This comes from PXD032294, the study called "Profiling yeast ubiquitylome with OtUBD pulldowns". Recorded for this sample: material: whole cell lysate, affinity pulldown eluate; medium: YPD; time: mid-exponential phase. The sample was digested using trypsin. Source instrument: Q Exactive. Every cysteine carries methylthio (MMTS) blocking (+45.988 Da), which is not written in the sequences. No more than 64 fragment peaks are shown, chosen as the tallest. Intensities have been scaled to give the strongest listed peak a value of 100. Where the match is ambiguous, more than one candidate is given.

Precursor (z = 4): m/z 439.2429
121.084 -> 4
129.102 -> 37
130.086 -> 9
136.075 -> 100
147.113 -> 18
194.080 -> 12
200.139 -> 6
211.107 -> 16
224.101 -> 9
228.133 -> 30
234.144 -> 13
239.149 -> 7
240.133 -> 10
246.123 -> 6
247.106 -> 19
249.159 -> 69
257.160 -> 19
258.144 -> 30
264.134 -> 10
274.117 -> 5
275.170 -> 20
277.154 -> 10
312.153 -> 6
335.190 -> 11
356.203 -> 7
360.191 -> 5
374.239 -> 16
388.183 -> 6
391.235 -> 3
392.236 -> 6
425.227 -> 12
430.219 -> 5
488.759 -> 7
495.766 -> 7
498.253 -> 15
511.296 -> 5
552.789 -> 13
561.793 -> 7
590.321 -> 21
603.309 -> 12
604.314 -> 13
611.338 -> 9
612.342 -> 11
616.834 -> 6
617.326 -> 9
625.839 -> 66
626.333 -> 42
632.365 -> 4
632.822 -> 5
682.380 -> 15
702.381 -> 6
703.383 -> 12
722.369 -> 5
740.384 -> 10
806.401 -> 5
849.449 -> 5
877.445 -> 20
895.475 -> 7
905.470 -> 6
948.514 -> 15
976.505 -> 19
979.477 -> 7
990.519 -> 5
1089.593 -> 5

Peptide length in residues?
Peptide length = 15 residues.

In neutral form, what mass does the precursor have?
1752.942 Da, the result of (m/z minus 1.00728) times 4.

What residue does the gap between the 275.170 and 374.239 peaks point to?
The peaks are 99.069 apart, matching valine (V) with residue mass 99.068.

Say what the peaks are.
129.102: y(1)-H2O; 130.086: y(1)-NH3; 136.075: imm Y; 147.113: y(1); 200.139: a(2); 211.107: b(2)-NH3; 228.133: b(2); 249.159: int. YI-CO; 257.160: y(2)-H2O; 258.144: y(2)-NH3; 275.170: y(2); 277.154: int. YI; 356.203: int. AGAR; 374.239: y(3); 511.296: y(4); 590.321: y(10)++; 612.342: y(5); 616.834: y(11)-H2O++; 617.326: y(11)-NH3++; 625.839: y(11)++; 682.380: y(12)++; 895.475: y(7)

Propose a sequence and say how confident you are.
VQYIAGARPWTHVQK (99%)

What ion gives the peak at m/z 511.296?
It is y(4) at m/z 511.296: the last 4 residues (HVQK), charge 1+.